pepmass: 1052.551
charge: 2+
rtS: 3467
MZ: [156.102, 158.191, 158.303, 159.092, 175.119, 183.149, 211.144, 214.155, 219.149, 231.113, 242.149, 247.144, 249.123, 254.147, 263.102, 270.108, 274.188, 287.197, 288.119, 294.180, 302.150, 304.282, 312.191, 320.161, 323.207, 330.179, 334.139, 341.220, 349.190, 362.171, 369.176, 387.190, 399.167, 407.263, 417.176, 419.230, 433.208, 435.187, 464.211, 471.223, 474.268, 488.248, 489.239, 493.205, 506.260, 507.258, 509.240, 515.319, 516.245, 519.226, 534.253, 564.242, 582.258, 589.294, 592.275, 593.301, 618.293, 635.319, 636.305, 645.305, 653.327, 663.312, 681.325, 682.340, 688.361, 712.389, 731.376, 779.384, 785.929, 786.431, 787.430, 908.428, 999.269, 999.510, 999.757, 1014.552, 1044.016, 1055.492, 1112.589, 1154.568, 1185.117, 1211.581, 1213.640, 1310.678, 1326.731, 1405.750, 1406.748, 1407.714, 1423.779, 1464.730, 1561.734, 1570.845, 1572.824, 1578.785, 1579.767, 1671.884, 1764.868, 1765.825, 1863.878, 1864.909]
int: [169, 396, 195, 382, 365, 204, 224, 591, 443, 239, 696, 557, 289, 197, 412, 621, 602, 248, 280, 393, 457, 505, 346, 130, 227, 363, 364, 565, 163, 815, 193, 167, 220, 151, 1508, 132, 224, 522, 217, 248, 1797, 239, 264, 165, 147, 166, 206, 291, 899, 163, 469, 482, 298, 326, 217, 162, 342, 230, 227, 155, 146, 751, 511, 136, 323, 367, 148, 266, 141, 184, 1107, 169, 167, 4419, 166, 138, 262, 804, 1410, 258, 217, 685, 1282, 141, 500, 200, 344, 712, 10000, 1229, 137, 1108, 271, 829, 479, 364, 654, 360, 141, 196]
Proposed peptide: VFDATFPLTLPDVVDAEVR [99%]
Chemical formula: C97H150N22O30
Matched intensity: 63%
Protein: protein-disulfide reductase (TGGT1_225060, S7UWF0)
Residues: 292-310
Taxon: Toxoplasma gondii
Precursor neutral mass: 2103.087 Da
Residues the ladder does not order: V1-F2, P11-D12, A16-E17
Annotation:
y13: 1423.779
y9: 999.510
y4: 474.268
y10: 1112.589
y11: 1213.640
y14: 1570.845
y7: 787.430
b5-H2O: 516.245
b3: 362.171
b6-H2O: 663.312
int DAT-H2O: 270.108
y2: 274.188
b2: 247.144
int FDAT: 435.187
b6: 681.325
y12: 1326.731
b5: 534.253
int ATF-H2O: 302.150
a2: 219.149
int FD: 263.102
int PLT-H2O: 294.180
y13²⁺: 712.389
y1: 175.119
int FDA: 334.139
y15: 1671.884
int PLT: 312.191
y13-NH3: 1406.748
y5: 589.294
y6: 688.361
int TF: 249.123
int DAT: 288.119
int TF-H2O: 231.113
int PL: 211.144
b4: 433.208
int PL-CO: 183.149
y14²⁺ 13C: 786.431
a5: 506.260
a6: 653.327
y14²⁺: 785.929
int ATF: 320.161

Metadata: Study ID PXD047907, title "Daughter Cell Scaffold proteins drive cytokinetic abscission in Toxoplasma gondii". The sample was taken from Toxoplasma gondii GT1. Cleavage enzyme: trypsin. MS used: Q Exactive.